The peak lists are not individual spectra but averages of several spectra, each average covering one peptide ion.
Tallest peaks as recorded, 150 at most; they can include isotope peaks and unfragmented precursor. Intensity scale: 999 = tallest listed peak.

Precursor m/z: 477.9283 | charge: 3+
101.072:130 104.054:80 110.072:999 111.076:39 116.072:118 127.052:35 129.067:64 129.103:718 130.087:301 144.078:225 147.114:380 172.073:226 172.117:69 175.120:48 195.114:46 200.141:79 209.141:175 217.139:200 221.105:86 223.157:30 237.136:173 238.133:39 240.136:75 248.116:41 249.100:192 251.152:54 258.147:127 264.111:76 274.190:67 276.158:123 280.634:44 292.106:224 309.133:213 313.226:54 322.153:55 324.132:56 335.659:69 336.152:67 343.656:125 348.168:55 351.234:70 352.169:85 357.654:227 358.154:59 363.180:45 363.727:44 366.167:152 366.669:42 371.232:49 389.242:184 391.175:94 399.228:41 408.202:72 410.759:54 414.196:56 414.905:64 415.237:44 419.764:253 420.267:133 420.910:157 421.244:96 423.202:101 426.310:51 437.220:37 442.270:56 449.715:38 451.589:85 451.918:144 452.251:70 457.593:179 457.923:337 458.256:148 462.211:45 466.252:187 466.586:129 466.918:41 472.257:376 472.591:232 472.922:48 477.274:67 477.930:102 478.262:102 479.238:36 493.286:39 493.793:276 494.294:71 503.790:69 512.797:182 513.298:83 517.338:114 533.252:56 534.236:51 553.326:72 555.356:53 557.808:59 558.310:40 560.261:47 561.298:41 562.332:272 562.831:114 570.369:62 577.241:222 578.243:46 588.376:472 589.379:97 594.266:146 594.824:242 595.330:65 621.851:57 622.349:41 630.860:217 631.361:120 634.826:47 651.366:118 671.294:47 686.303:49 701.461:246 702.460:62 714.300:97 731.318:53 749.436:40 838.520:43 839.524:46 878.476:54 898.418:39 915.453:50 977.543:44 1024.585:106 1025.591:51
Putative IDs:
* [Carbamyl]-QHVADHLAKLEK (prob. 99%)
Calculated mass: 1430.7630 Da; Explained intensity: 68%; Bond coverage: 10 of 11
Assigned peaks: 101.07 = imm(Q), 110.07 = imm(H), 111.08 = imm(H) iso1, 129.10 = y1-18, 130.09 = y1-17, 144.08 = a1, 147.11 = y1, 172.07 = b1, 200.14 = internal AK, 209.14 = internal HV-28, 223.16 = internal HL-28, 237.14 = internal HV, 251.15 = internal HL, 258.15 = y2-18, 276.16 = y2, 292.11 = b2-17, 309.13 = b2, 313.23 = internal LAK, 324.13 = internal ADH, 351.23 = y6^2, 357.65 = b6-17^2, 358.15 = b6-17^2 iso1, 366.17 = b6^2, 366.67 = b6^2 iso1, 371.23 = y3-18, 389.24 = y3, 391.18 = b3-17, 408.20 = b3, 410.76 = y7-18^2, 414.20 = b7-17^2, 419.76 = y7^2, 420.27 = y7^2 iso1, 420.91 = y11^3, 421.24 = y11^3 iso1, 423.20 = internal HVAD, 426.31 = internal LAKL, 437.22 = internal ADHL, 442.27 = internal AKLE, 449.72 = b8-17^2, 462.21 = b4-17, 472.26 = prec-17^3, 472.59 = prec-17^3 iso1, 472.92 = prec-17^3 iso2, 477.93 = prec^3, 478.26 = prec^3 iso1, 503.79 = y9-18^2, 512.80 = y9^2, 513.30 = y9^2 iso1, 517.34 = y4, 553.33 = y10-18^2, 562.33 = y10^2, 562.83 = y10^2 iso1, 570.37 = y5-18, 577.24 = b5-17, 578.24 = b5-17 iso1, 588.38 = y5, 589.38 = y5 iso1, 594.27 = b5, 621.85 = y11-18^2, 622.35 = y11-18^2 iso1, 630.86 = y11^2, 631.36 = y11^2 iso1, 634.83 = b11-17^2, 701.46 = y6, 702.46 = y6 iso1, 714.30 = b6-17, 838.52 = y7, 839.52 = y7 iso1, 898.42 = b8-17, 915.45 = b8, 1024.59 = y9, 1025.59 = y9 iso1

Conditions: Taxonomy: Escherichia coli. Fragmentation method: HCD.